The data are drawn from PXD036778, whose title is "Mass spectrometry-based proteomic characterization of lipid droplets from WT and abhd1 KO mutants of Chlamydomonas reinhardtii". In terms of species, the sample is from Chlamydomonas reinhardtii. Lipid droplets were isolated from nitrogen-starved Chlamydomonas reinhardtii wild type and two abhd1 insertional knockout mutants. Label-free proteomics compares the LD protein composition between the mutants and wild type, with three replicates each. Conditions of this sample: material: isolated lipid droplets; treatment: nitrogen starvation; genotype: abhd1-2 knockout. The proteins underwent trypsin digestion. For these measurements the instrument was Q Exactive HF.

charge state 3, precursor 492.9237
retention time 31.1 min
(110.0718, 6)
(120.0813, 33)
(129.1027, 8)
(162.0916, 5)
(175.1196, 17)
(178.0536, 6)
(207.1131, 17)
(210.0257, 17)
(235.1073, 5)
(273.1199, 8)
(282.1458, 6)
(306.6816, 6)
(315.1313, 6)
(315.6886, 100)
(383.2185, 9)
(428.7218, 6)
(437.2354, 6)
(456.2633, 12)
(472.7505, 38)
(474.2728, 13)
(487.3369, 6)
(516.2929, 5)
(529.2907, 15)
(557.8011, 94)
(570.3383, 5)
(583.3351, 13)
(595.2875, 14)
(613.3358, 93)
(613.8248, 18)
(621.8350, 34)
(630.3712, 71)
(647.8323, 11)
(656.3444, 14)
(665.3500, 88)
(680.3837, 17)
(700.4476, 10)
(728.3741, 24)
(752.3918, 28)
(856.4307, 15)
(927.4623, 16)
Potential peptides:
1) FSQGLAQDPTTRR, 99%
Modified residues: none
Elemental formula: C62H101N21O21
Calculated mass: 1475.7481 Da
Error: +0.8 ppm
Share of listed intensity explained: 78%
Bond coverage: 8 of 12
Protein match: Photosystem I P700 chlorophyll a apoprotein A2 (psaB, P09144)
Neutral mass: 1475.749 Da
Stretches of unproven order: Q7-D8, P9-R12
Fragment ions:
  175.1196 y1
  630.3712 y5
  315.6886 y5++
  437.2354 y7++
  472.7505 y8++
  529.2907 y9++
  557.8011 y10++
  621.8350 y11++
  665.3500 y12++
  235.1073 b2
  516.2929 y4-NH3
  613.3358 y5-NH3
  306.6816 y5-H2O++
  728.3741 y6-NH3
  856.4307 y7-NH3
  428.7218 y7-NH3++
  927.4623 y8-NH3
  656.3444 y12-H2O++
  207.1131 a2
  273.1199 int. SQG
  315.1313 int. AQD
  120.0813 imm. F